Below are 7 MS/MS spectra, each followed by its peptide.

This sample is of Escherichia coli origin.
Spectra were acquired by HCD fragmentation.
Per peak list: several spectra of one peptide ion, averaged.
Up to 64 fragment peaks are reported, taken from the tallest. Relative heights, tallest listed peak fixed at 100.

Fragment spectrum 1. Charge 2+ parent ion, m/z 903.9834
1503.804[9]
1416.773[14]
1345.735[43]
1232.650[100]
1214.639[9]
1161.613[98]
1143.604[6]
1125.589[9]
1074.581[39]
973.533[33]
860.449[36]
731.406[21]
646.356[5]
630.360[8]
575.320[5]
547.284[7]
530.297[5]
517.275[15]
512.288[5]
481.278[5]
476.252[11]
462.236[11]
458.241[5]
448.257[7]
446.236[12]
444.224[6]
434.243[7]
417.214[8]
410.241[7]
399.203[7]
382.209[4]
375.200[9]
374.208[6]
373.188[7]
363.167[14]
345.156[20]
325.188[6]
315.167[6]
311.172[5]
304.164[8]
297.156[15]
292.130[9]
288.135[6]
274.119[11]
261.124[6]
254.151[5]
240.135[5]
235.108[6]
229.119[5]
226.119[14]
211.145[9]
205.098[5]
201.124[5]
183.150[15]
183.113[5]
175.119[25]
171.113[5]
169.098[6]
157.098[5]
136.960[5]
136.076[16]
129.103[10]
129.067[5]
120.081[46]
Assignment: VGFSALASTIETLAAAER
P(correct): 0.99
Order not fixed by the main ion series: V1-G2
Ion assignments:
1503.804[9] <b16>
1416.773[14] <y14>
1345.735[43] <y13>
1232.650[100] <y12>
1214.639[9] <y12-H2O>
1161.613[98] <y11>
1143.604[6] <y11-H2O>
1125.589[9] <?>
1074.581[39] <y10>
973.533[33] <y9>
860.449[36] <y8>
731.406[21] <y7>
646.356[5] <b7>
630.360[8] <y6>
575.320[5] <b6>
547.284[7] <?>
530.297[5] <?>
517.275[15] <y5>
512.288[5] <?>
481.278[5] <?>
476.252[11] <?>
462.236[11] <b5>
458.241[5] <?>
448.257[7] <?>
446.236[12] <y4>
444.224[6] <b5-H2O>
434.243[7] <a5>
417.214[8] <?>
410.241[7] <?>
399.203[7] <?>
382.209[4] <?>
375.200[9] <y3>
374.208[6] <?>
373.188[7] <b4-H2O>
363.167[14] <internal-GFSA>
345.156[20] <?>
325.188[6] <?>
315.167[6] <?>
311.172[5] <?>
304.164[8] <b3>
297.156[15] <?>
292.130[9] <internal-GFS>
288.135[6] <?>
274.119[11] <internal-GFS-H2O>
261.124[6] <?>
254.151[5] <?>
240.135[5] <?>
235.108[6] <internal-FS>
229.119[5] <?>
226.119[14] <?>
211.145[9] <?>
205.098[5] <internal-GF>
201.124[5] <?>
183.150[15] <?>
183.113[5] <?>
175.119[25] <y1>
171.113[5] <?>
169.098[6] <?>
157.098[5] <b2>
136.960[5] <?>
136.076[16] <?>
129.103[10] <a2>
129.067[5] <?>
120.081[46] <F immonium>

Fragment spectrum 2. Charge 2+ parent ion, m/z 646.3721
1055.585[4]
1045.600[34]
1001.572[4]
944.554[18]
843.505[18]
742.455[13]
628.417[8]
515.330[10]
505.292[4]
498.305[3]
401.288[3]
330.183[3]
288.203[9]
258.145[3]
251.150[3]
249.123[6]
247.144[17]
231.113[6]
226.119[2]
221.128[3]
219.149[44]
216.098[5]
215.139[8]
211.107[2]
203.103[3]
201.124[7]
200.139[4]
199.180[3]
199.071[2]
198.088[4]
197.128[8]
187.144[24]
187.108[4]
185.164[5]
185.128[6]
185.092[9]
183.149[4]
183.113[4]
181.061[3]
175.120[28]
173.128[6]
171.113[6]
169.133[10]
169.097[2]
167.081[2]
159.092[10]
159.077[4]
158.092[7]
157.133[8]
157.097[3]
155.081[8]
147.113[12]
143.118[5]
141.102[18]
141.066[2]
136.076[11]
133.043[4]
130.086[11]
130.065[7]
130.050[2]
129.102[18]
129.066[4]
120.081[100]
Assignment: VFTTTNLNLLR
P(correct): 0.99
Protein's organism: Escherichia coli
Order not fixed by the main ion series: V1-F2
Ion assignments:
1055.585[4] <?>
1045.600[34] <y9>
1001.572[4] <?>
944.554[18] <y8>
843.505[18] <y7>
742.455[13] <y6>
628.417[8] <y5>
515.330[10] <y4>
505.292[4] <?>
498.305[3] <y4-NH3>
401.288[3] <y3>
330.183[3] <b3-H2O>
288.203[9] <y2>
258.145[3] <?>
251.150[3] <?>
249.123[6] <internal-FT>
247.144[17] <b2>
231.113[6] <internal-FT-H2O>
226.119[2] <?>
221.128[3] <internal-FT-CO>
219.149[44] <a2>
216.098[5] <internal-TN>
215.139[8] <?>
211.107[2] <?>
203.103[3] <internal-TT>
201.124[7] <?>
200.139[4] <?>
199.180[3] <?>
199.071[2] <?>
198.088[4] <internal-TN-H2O>
197.128[8] <?>
187.144[24] <?>
187.108[4] <?>
185.164[5] <?>
185.128[6] <?>
185.092[9] <internal-TT-H2O>
183.149[4] <?>
183.113[4] <?>
181.061[3] <?>
175.120[28] <y1>
173.128[6] <?>
171.113[6] <?>
169.133[10] <?>
169.097[2] <?>
167.081[2] <?>
159.092[10] <?>
159.077[4] <?>
158.092[7] <y1-NH3>
157.133[8] <?>
157.097[3] <?>
155.081[8] <?>
147.113[12] <?>
143.118[5] <?>
141.102[18] <?>
141.066[2] <?>
136.076[11] <?>
133.043[4] <?>
130.086[11] <?>
130.065[7] <?>
130.050[2] <?>
129.102[18] <?>
129.066[4] <?>
120.081[100] <F immonium>

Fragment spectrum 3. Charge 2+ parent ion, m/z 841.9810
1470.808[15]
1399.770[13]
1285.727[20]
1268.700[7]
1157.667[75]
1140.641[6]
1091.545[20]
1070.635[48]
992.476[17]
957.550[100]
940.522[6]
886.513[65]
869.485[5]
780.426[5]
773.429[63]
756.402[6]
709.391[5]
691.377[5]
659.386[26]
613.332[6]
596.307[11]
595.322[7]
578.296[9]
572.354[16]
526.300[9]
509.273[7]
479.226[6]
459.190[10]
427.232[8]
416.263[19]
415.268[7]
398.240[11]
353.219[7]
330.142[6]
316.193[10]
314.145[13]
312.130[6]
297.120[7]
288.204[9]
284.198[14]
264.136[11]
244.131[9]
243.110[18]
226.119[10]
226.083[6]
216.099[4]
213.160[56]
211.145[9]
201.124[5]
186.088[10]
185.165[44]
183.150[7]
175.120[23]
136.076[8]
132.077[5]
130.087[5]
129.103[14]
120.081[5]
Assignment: VLANQSLALNSGVQIR
P(correct): 0.99
Protein's organism: Escherichia coli
Order not fixed by the main ion series: V1-L2, G12-V13
Ion assignments:
1470.808[15] <y14>
1399.770[13] <y13>
1285.727[20] <y12>
1268.700[7] <y12-NH3>
1157.667[75] <y11>
1140.641[6] <y11-NH3>
1091.545[20] <?>
1070.635[48] <y10>
992.476[17] <?>
957.550[100] <y9>
940.522[6] <y9-NH3>
886.513[65] <y8>
869.485[5] <y8-NH3>
780.426[5] <b8-NH3>
773.429[63] <y7>
756.402[6] <y7-NH3>
709.391[5] <b7-NH3>
691.377[5] <y13-H2O++>
659.386[26] <y6>
613.332[6] <b6>
596.307[11] <b6-NH3>
595.322[7] <b6-H2O>
578.296[9] <?>
572.354[16] <y5>
526.300[9] <b5>
509.273[7] <b5-NH3>
479.226[6] <?>
459.190[10] <?>
427.232[8] <internal-LANQ>
416.263[19] <y3>
415.268[7] <?>
398.240[11] <b4>
353.219[7] <?>
330.142[6] <internal-NQS>
316.193[10] <?>
314.145[13] <internal-ANQ>
312.130[6] <internal-NQS-H2O>
297.120[7] <?>
288.204[9] <y2>
284.198[14] <b3>
264.136[11] <?>
244.131[9] <internal-SGV>
243.110[18] <internal-NQ>
226.119[10] <internal-SGV-H2O>
226.083[6] <?>
216.099[4] <internal-QS>
213.160[56] <b2>
211.145[9] <?>
201.124[5] <internal-SL>
186.088[10] <internal-AN>
185.165[44] <a2>
183.150[7] <?>
175.120[23] <y1>
136.076[8] <?>
132.077[5] <?>
130.087[5] <?>
129.103[14] <?>
120.081[5] <?>

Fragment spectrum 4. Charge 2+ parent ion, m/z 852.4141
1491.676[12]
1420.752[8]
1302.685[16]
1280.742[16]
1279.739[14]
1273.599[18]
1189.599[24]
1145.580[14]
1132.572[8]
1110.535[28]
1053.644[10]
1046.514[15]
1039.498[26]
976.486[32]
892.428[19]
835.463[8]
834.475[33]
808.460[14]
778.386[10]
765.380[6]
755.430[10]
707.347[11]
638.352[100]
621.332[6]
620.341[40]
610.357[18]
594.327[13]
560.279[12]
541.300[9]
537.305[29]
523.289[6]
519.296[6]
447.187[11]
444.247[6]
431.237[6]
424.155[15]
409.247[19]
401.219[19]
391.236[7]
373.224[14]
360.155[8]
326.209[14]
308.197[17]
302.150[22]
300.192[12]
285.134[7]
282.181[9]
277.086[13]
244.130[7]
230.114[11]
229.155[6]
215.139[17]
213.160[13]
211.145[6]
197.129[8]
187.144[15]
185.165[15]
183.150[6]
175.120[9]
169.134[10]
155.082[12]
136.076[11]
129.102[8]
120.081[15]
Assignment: VLSMYAFNAFEQQR
P(correct): 0.99
Protein's organism: Escherichia coli
Order not fixed by the main ion series: V1-L2
Ion assignments:
1491.676[12] <y12>
1420.752[8] <?>
1302.685[16] <?>
1280.742[16] <?>
1279.739[14] <?>
1273.599[18] <b11>
1189.599[24] <?>
1145.580[14] <?>
1132.572[8] <?>
1110.535[28] <y9>
1053.644[10] <?>
1046.514[15] <?>
1039.498[26] <y8>
976.486[32] <?>
892.428[19] <y7>
835.463[8] <?>
834.475[33] <?>
808.460[14] <?>
778.386[10] <y6>
765.380[6] <?>
755.430[10] <?>
707.347[11] <y5>
638.352[100] <?>
621.332[6] <?>
620.341[40] <?>
610.357[18] <?>
594.327[13] <?>
560.279[12] <y4>
541.300[9] <?>
537.305[29] <?>
523.289[6] <?>
519.296[6] <?>
447.187[11] <?>
444.247[6] <?>
431.237[6] <b4>
424.155[15] <?>
409.247[19] <?>
401.219[19] <?>
391.236[7] <?>
373.224[14] <?>
360.155[8] <?>
326.209[14] <?>
308.197[17] <?>
302.150[22] <?>
300.192[12] <b3>
285.134[7] <?>
282.181[9] <b3-H2O>
277.086[13] <?>
244.130[7] <?>
230.114[11] <?>
229.155[6] <?>
215.139[17] <?>
213.160[13] <b2>
211.145[6] <?>
197.129[8] <?>
187.144[15] <?>
185.165[15] <a2>
183.150[6] <?>
175.120[9] <y1>
169.134[10] <?>
155.082[12] <?>
136.076[11] <Y immonium>
129.102[8] <?>
120.081[15] <F immonium>

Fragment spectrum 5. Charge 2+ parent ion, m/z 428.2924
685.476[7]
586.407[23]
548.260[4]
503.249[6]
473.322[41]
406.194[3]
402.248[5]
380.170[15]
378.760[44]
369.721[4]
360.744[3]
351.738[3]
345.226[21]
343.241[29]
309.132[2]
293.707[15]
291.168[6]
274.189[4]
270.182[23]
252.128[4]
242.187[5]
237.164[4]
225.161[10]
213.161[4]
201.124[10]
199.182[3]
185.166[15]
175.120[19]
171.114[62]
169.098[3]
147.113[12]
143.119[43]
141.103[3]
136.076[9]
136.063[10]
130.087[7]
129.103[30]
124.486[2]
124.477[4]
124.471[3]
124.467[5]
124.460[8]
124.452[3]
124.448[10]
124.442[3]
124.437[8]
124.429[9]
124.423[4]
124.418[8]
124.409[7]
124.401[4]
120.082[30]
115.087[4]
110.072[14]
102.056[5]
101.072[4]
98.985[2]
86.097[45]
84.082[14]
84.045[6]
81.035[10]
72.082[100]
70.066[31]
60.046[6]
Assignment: VAVIKAVR
P(correct): 0.99
Protein's organism: Escherichia coli
Order not fixed by the main ion series: none
Ion assignments:
685.476[7] <y6>
586.407[23] <y5>
548.260[4] <?>
503.249[6] <?>
473.322[41] <y4>
406.194[3] <?>
402.248[5] <?>
380.170[15] <?>
378.760[44] <y7++>
369.721[4] <?>
360.744[3] <?>
351.738[3] <?>
345.226[21] <y3>
343.241[29] <y6++>
309.132[2] <?>
293.707[15] <y5++>
291.168[6] <?>
274.189[4] <y2>
270.182[23] <b3>
252.128[4] <?>
242.187[5] <a3>
237.164[4] <y4++>
225.161[10] <?>
213.161[4] <internal-VI>
201.124[10] <?>
199.182[3] <?>
185.166[15] <internal-VI-CO>
175.120[19] <y1>
171.114[62] <b2>
169.098[3] <?>
147.113[12] <?>
143.119[43] <a2>
141.103[3] <?>
136.076[9] <?>
136.063[10] <?>
130.087[7] <?>
129.103[30] <?>
124.486[2] <?>
124.477[4] <?>
124.471[3] <?>
124.467[5] <?>
124.460[8] <?>
124.452[3] <?>
124.448[10] <?>
124.442[3] <?>
124.437[8] <?>
124.429[9] <?>
124.423[4] <?>
124.418[8] <?>
124.409[7] <?>
124.401[4] <?>
120.082[30] <?>
115.087[4] <?>
110.072[14] <?>
102.056[5] <?>
101.072[4] <?>
98.985[2] <?>
86.097[45] <L/I immonium>
84.082[14] <K-NH3 immonium>
84.045[6] <?>
81.035[10] <?>
72.082[100] <V immonium>
70.066[31] <?>
60.046[6] <?>

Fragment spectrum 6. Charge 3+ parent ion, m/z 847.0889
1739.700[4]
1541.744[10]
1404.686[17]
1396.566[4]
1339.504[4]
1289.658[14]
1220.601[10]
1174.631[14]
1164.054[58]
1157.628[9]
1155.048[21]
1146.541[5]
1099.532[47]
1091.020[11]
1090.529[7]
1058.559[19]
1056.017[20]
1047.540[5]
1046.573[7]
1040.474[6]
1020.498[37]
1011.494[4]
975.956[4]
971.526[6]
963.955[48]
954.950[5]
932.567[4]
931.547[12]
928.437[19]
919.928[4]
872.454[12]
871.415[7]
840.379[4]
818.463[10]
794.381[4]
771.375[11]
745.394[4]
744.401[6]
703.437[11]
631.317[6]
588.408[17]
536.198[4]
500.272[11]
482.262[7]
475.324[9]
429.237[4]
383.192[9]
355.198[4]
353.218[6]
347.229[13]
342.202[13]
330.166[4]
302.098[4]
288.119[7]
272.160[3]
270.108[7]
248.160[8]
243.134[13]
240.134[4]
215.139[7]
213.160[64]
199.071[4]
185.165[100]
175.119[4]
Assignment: VLESAIANAEHN[Deamidated]DGADIDDLKVTK
P(correct): 0.99
Protein's organism: Escherichia coli
Order not fixed by the main ion series: A9-E10, G14-A15, T23-K24
Ion assignments:
1739.700[4] <?>
1541.744[10] <y14>
1404.686[17] <y13>
1396.566[4] <?>
1339.504[4] <?>
1289.658[14] <y12>
1220.601[10] <y23++>
1174.631[14] <y11>
1164.054[58] <y22++>
1157.628[9] <?>
1155.048[21] <y22-H2O++>
1146.541[5] <?>
1099.532[47] <y21++>
1091.020[11] <y21-NH3++>
1090.529[7] <y21-H2O++>
1058.559[19] <?>
1056.017[20] <y20++>
1047.540[5] <?>
1046.573[7] <y9>
1040.474[6] <?>
1020.498[37] <y19++>
1011.494[4] <y19-H2O++>
975.956[4] <?>
971.526[6] <?>
963.955[48] <y18++>
954.950[5] <y18-H2O++>
932.567[4] <?>
931.547[12] <y8>
928.437[19] <y17++>
919.928[4] <y17-NH3++>
872.454[12] <?>
871.415[7] <y16++>
840.379[4] <?>
818.463[10] <y7>
794.381[4] <?>
771.375[11] <y14++>
745.394[4] <?>
744.401[6] <?>
703.437[11] <y6>
631.317[6] <?>
588.408[17] <y5>
536.198[4] <?>
500.272[11] <b5>
482.262[7] <b5-H2O>
475.324[9] <y4>
429.237[4] <b4>
383.192[9] <?>
355.198[4] <?>
353.218[6] <?>
347.229[13] <y3>
342.202[13] <b3>
330.166[4] <internal-LES>
302.098[4] <?>
288.119[7] <internal-ESA>
272.160[3] <internal-SAI>
270.108[7] <internal-ESA-H2O>
248.160[8] <y2>
243.134[13] <internal-LE>
240.134[4] <?>
215.139[7] <internal-LE-CO>
213.160[64] <b2>
199.071[4] <?>
185.165[100] <a2>
175.119[4] <?>

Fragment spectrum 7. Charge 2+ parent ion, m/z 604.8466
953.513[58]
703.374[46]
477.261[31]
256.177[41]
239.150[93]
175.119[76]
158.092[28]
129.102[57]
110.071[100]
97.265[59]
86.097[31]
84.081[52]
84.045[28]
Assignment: VRHILTENAR
P(correct): 0.90
Protein's organism: Escherichia coli
Order not fixed by the main ion series: V1-R2, H3-I4, L5-A9
Ion assignments:
953.513[58] <y8>
703.374[46] <y6>
477.261[31] <y8++>
256.177[41] <b2>
239.150[93] <b2-NH3>
175.119[76] <y1>
158.092[28] <y1-NH3>
129.102[57] <?>
110.071[100] <H immonium>
97.265[59] <?>
86.097[31] <L/I immonium>
84.081[52] <?>
84.045[28] <E-H2O immonium>